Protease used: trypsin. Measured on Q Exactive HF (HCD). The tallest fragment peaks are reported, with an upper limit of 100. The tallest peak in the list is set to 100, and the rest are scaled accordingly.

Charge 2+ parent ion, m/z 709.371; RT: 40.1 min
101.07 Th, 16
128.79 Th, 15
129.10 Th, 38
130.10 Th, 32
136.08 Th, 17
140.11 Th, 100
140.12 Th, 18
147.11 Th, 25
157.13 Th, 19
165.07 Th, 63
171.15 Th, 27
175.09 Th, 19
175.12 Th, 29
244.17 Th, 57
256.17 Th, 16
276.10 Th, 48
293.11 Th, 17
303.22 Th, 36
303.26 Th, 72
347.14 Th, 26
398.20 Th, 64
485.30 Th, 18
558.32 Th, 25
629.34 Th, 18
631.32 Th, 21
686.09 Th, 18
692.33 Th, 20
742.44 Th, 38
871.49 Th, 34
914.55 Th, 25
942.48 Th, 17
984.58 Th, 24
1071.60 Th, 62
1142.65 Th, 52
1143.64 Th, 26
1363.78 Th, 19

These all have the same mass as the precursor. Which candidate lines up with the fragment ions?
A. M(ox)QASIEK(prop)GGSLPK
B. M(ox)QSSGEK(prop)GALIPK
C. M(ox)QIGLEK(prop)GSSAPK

Candidate A. Matched ions (b and y): 10 for A, 4 for B and 4 for C.

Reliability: 90%
Annotated peaks: [(147.11, "y1"), (244.17, "y2"), (558.32, "y6"), (742.44, "y7"), (871.49, "y8"), (984.58, "y9"), (1071.60, "y10"), (1142.65, "y11"), (276.10, "b2"), (347.14, "b3"), (129.10, "y1-H2O"), (101.07, "imm(Q)")]